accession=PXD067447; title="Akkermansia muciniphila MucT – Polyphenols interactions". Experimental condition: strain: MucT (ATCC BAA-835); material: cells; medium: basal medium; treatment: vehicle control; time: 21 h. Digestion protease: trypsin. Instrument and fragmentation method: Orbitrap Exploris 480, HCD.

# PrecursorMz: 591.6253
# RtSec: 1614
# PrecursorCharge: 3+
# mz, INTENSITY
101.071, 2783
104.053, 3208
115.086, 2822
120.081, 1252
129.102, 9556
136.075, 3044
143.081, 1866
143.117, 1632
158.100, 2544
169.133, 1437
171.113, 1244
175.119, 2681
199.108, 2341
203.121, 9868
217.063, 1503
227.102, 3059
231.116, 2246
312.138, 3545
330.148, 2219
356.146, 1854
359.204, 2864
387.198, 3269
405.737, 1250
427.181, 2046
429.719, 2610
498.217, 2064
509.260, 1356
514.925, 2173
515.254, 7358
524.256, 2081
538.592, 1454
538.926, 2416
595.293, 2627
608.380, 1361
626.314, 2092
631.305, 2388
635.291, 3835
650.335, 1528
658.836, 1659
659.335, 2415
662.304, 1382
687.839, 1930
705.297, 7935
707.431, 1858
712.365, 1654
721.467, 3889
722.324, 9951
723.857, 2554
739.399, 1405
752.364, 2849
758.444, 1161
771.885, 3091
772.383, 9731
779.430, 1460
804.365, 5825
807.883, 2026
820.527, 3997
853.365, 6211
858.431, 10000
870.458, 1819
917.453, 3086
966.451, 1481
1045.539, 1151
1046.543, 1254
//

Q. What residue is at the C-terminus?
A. That is arginine (R).

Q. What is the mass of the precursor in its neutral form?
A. It comes to 1771.854 Da, via (m/z − 1.00728) × 3.

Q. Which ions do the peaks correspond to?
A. y_1 +R at 175.119, y_3 +SP at 359.204, y_7 at 705.297, y_8 +V at 804.365, y_9 +I at 917.453, y_10 +K at 1045.539, y_13^2 +EAA at 658.836, y_15^2 +PE at 771.885, y_15^3 at 514.925, b_2 +MV at 231.116, b_13^2 at 650.335, a_2 at 203.121, PEE internal at 356.146, PEEA internal at 427.181, PEEAA internal at 498.217, PEEAAK internal at 626.314, imm. M at 104.053, y_13^2 13C at 659.335, y_10 13C at 1046.543

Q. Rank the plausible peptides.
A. MVPEEAAKIVGCADSPR
Chance of being right: 99%